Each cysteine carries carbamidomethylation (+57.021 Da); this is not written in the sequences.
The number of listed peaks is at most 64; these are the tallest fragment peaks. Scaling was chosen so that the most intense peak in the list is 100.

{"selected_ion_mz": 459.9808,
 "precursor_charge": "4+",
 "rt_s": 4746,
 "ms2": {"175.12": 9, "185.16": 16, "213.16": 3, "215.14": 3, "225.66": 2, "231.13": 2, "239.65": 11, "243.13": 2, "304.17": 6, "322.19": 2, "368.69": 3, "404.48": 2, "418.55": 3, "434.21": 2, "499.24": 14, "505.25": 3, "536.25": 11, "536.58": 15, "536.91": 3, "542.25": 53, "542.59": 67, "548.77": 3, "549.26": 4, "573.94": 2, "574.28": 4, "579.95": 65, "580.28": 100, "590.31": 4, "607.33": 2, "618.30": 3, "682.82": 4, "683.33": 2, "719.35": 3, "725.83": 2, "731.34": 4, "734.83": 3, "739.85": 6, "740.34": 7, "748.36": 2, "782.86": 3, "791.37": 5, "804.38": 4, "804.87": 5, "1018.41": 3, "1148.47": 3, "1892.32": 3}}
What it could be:
1. VLENERSAAMEEFRR | almost certain
Molecular formula: C76H125N25O26S | Precursor error: -0.4 ppm | Share of listed intensity explained: 83% | Cleavages seen: 10 of 14 | Order not shown by the fragments: N4-R6, F13-R14
Ions assigned: 580.28 [y14+++ M+1], 542.59 [y13+++ M+1], 579.95 [y14+++], 542.25 [y13+++], 185.16 [a2], 499.24 [y12+++], 239.65 [y3++], 175.12 [y1], 304.17 [y4++], 739.85 [y12-NH3++], 590.31 [y4-NH3], 549.26 [y9++ M+1], 804.38 [y13-NH3++], 682.82 [y11-NH3++], 719.35 [y5-NH3], 215.14 [LE-CO internal], 213.16 [b2], 548.77 [y9++], 505.25 [y8++], 618.30 [y10-NH3++], 368.69 [y5++], 243.13 [LE internal], 607.33 [y4], 434.21 [y6++], 231.13 [y3-NH3++], 748.36 [y12++]

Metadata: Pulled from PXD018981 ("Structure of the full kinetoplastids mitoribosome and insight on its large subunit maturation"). Species in the dataset: Leishmania tarentolae and Trypanosoma cruzi cruzi. The sample was digested using trypsin. The instrument used was Q Exactive.